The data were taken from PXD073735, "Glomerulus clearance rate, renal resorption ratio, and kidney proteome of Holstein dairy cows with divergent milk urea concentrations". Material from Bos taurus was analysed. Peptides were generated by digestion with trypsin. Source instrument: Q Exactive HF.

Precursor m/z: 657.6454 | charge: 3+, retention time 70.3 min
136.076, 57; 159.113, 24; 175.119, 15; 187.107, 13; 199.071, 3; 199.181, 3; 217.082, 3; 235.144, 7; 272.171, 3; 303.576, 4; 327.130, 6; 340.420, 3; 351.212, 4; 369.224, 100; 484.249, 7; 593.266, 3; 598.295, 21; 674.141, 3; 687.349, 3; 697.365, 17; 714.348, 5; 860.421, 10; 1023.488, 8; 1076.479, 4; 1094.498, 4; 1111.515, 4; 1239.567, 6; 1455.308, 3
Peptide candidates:
  SVLGNNFSEYYVNDPPR - 0.99
Modified residues: none
Mass error: -1.3 ppm
Explained intensity: 90%
Cleavages seen: 10 of 16
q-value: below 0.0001
Measured neutral mass: 1969.914 Da
Residues whose order the peaks leave open: S1-V2, L3-F7, S8-E9
Ions assigned: 136.08 -> Y immonium, 159.11 -> a_2, 175.12 -> y_1, 187.11 -> b_2, 199.07 -> SE-18 internal, 217.08 -> SE internal, 272.17 -> y_2, 327.13 -> NDP internal, 351.21 -> y_3-18, 369.22 -> y_3, 484.25 -> y_4, 598.30 -> y_5, 697.37 -> y_6, 714.35 -> b_7-18, 860.42 -> y_7, 1023.49 -> y_8, 1094.50 -> b_10-17, 1111.52 -> b_10, 1239.57 -> y_10